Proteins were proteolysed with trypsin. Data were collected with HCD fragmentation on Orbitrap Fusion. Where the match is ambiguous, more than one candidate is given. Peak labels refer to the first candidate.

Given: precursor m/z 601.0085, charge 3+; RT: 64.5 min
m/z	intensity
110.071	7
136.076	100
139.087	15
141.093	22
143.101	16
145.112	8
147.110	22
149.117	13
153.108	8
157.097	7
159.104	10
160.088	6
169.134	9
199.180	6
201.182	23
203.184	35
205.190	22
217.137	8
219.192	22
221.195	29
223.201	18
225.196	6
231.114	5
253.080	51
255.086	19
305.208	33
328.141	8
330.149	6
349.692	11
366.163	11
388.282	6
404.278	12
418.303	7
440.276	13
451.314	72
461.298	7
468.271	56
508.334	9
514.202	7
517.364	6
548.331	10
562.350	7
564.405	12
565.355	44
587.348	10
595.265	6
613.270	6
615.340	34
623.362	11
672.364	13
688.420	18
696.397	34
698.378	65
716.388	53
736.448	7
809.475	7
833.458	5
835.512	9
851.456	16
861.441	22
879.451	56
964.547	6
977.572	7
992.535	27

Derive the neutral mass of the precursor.
Taking the proton mass 1.00728 off the m/z and then multiplying by 3 gives 1800.004 Da.

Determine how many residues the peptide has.
Its length is 9 residues.

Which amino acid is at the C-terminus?
Lysine, i.e. K.

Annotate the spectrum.
451.314: y1, 565.355: y2, 696.397: y3, 809.475: y4, 468.271: b1, 615.340: b2, 716.388: b3, 879.451: b4, 992.535: b5, 548.331: y2-NH3, 698.378: b3-H2O, 861.441: b4-H2O, 440.276: a1, 587.348: a2, 851.456: a4, 136.076: Imm-Y

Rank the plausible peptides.
[iTRAQ8plex]-YFTYLIMNK[iTRAQ8plex]
Chance of being right: 99%
Alternatives: -

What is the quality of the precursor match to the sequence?
With a calculated m/z of 601.0108, the error comes to -3.8 ppm.

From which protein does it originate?
Complement C3 (C3, P01025), residues 487 to 495 (not unique: other genes encoding it, 2).